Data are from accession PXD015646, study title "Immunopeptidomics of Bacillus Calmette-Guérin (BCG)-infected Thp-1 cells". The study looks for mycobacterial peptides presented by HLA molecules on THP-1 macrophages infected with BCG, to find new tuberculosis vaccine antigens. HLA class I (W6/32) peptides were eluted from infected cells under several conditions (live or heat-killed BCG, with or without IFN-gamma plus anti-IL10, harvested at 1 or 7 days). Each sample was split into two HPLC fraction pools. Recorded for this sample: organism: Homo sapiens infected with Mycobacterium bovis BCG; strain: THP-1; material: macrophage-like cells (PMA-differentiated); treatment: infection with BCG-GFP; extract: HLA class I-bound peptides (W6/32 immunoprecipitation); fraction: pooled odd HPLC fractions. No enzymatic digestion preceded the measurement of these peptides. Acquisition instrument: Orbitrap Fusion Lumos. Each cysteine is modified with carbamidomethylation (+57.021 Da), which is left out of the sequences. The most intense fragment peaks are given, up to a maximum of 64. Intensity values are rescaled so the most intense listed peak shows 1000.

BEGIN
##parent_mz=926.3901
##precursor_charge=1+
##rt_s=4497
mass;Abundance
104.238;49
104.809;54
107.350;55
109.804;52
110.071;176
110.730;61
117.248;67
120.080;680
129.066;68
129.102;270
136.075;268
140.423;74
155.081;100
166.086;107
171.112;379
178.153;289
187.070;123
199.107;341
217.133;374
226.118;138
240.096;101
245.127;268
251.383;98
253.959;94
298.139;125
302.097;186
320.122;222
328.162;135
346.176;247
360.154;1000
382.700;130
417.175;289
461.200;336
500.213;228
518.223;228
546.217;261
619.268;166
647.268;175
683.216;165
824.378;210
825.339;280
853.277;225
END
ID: TPFDGEGGF (confidence 99%)
Observed mass: 925.383 Da | Residues the ladder does not order: none
Peaks accounted for:
F immonium 120.080
y1 166.086
a2 171.112
b2 199.107
internal-DGE 302.097
internal-FDG 320.122
b3 346.176
internal-PFD 360.154
internal-PFDG 417.175
b4 461.200
b5-H2O 500.213
b5 518.223
internal-PFDGE 546.217
a6 619.268
b6 647.268
y8 825.339